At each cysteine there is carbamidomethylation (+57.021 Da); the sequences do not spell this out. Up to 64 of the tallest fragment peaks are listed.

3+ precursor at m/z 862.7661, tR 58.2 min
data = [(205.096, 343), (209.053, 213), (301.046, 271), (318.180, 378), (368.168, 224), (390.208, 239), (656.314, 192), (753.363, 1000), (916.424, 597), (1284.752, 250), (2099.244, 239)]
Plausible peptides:
1. GFLATTKLESLDSGHIYPHENTR: 90%
Mass error: -4.2 ppm
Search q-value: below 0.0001
Source protein: DUF1015 domain-containing protein (NITMOv2_3738, A0A0K2GH05)
Position in protein: 113-135
Organism: Nitrospira moscoviensis
Stretches of unproven order: G1-F2, A4-I16, H19-E20, N21-R23
Peak annotations:
b(2)	205.096
b(3)	318.180
y(3)	390.208
y(5)	656.314
y(6)	753.363
y(7)	916.424

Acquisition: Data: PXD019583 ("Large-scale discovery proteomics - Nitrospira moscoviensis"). In terms of species, the sample is from Nitrospira moscoviensis. The proteins were cleaved with trypsin. Which instrument? Q Exactive.